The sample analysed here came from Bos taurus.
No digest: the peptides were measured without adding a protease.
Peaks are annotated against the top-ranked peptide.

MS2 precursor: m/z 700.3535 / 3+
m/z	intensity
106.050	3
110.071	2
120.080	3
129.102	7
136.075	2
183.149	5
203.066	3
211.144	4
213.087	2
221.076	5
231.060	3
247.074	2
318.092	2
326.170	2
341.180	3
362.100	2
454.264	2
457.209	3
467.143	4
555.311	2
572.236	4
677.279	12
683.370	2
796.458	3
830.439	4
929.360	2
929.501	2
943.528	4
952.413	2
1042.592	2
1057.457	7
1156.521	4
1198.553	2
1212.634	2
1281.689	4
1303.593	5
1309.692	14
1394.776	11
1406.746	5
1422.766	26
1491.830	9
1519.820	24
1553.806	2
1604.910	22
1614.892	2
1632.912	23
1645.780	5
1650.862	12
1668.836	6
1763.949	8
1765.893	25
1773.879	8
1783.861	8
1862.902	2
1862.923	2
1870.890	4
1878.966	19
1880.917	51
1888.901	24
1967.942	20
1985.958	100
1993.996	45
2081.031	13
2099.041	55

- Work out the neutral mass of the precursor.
  2098.039 Da, which is the difference m/z − 1.00728 multiplied by 3.

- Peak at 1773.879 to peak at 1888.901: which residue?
  The spacing comes out at 115.022. That corresponds to aspartate (D), residue mass 115.027.

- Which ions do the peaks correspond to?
  y1 +S	106.05
y2 +D	221.08
y4 +MD	467.14
y6 +PL	677.28
y8 +DH	929.36
y9 +K	1057.46
y10 +V	1156.52
y11 +F	1303.59
y14 +TLQ	1645.78
y15 +K	1773.88
y16 +D	1888.90
y17 +P	1985.96
b2 +LP	211.14
b3 +D	326.17
b4 +K	454.26
b5 +T	555.31
b7 +LQ	796.46
b8 +F	943.53
b9 +V	1042.59
b12 +KDH	1422.77
b13 +P	1519.82
b14 +L	1632.91
b15 +M	1763.95
b16 +D	1878.97
b17 +D	1994.00
y2-H2O	203.07
y3-H2O	318.09
y16-H2O	1870.89
y17-H2O	1967.94
b14-H2O	1614.89
a2	183.15
a12	1394.78
a13	1491.83
a14	1604.91
precursor	2099.04
internal-PD	213.09
internal-DD	231.06
internal-MD	247.07
internal-PDK	341.18
internal-MDD	362.10
internal-PLMD	457.21
internal-PLMDD	572.24
internal-PDKTLQ	683.37
immonium H	110.07
immonium F	120.08

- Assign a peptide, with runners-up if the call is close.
  LPDKTLQFVKDHPLMDDS
ID confidence: 0.98

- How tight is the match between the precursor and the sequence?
  Against the calculated m/z of 700.3541, the error is -0.9 ppm.

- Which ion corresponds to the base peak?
  What appears at m/z 1985.958 is y17, namely the last 17 residues (PDKTLQFVKDHPLMDDS), charge 1+.